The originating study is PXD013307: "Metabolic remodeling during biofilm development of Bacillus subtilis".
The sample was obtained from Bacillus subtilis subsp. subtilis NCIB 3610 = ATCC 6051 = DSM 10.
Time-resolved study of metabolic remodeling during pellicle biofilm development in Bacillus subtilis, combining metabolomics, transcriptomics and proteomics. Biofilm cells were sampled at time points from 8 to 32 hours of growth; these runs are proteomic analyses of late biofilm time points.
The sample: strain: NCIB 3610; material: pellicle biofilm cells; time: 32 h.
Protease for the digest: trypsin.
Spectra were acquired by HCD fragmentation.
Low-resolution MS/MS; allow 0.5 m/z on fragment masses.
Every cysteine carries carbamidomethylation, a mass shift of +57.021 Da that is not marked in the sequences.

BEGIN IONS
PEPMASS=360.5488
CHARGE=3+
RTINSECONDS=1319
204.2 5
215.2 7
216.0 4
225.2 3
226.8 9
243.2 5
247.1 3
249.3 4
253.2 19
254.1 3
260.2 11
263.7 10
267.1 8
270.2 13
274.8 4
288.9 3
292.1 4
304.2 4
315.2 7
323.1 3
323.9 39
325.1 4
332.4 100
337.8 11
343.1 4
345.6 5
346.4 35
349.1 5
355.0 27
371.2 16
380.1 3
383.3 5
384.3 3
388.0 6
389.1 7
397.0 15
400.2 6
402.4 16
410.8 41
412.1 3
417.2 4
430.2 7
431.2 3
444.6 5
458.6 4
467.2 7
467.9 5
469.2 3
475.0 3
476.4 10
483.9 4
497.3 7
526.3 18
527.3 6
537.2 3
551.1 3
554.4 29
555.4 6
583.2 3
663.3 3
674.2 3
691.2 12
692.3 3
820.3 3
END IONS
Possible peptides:
1. LRINGHELK	99%
Modifications: none
Precursor error: -0.1 ppm
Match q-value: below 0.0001
Taxon: Bacillus subtilis
Residues the ladder does not order: L1-R2, L8-K9
Peak labels: 253.2 = b2-NH3; 260.2 = y2; 263.7 = y4^2; 270.2 = b2; 292.1 = y5^2; 346.4 = b6^2; 371.2 = y3-H2O; 383.3 = b3; 389.1 = y3; 397.0 = y7-H2O^2; 410.8 = b7^2; 497.3 = b4; 526.3 = y4; 527.3 = y4 M+1; 554.4 = b5; 555.4 = b5 M+1; 583.2 = y5; 691.2 = b6; 692.3 = b6 M+1; 820.3 = b7